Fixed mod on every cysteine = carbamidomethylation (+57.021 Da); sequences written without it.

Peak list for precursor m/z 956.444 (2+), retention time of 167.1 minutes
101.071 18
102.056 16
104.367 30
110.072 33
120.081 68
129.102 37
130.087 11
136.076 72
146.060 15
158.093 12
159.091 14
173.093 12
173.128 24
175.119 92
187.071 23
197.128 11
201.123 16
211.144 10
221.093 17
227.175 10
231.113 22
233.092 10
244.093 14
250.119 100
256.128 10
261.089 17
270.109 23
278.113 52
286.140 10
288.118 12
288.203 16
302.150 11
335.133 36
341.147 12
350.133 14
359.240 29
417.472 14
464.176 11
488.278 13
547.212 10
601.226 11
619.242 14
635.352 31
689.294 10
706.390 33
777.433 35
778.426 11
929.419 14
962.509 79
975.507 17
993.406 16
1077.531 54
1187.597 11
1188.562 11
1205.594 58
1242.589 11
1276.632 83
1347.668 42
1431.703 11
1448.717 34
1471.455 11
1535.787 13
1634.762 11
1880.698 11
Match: NYGETAAQDGQAAFEALR
P(correct): 99%
PTMs: none
Calculated mass: 1910.8759 Da
Protein match: Phenylacetic acid degradation protein paaN (paaN, A0ABR4RAE5)
Residues: 37-54
Measured neutral mass: 1910.873 Da
Order not fixed by the main ion series: N1-Y2, G10-Q11
Labelled peaks: [(101.071, "immonium Q"), (102.056, "immonium E"), (120.081, "immonium F"), (136.076, "immonium Y"), (158.093, "y1-NH3"), (173.093, "TA internal"), (175.119, "y1"), (187.071, "GE internal"), (221.093, "YG internal"), (244.093, "QD internal"), (250.119, "a2"), (261.089, "b2-NH3"), (270.109, "GET-H2O internal"), (278.113, "b2"), (288.118, "GET internal"), (288.203, "y2"), (335.133, "b3"), (350.133, "YGE internal"), (359.240, "y3"), (464.176, "b4"), (488.278, "y4"), (547.212, "b5-H2O"), (619.242, "b6-NH3"), (635.352, "y5"), (689.294, "b7-H2O"), (706.390, "y6"), (777.433, "y7"), (962.509, "y9"), (1077.531, "y10"), (1187.597, "y11-H2O"), (1188.562, "y11-NH3"), (1205.594, "y11"), (1276.632, "y12"), (1347.668, "y13"), (1431.703, "y14-NH3"), (1448.717, "y14"), (1634.762, "y16")]

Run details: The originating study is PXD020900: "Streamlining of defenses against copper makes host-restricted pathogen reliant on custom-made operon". Source species: Bordetella bronchiseptica. The sample: material: cells; medium: Stainer-Scholte medium. The protease used was trypsin. Acquired on Q Exactive.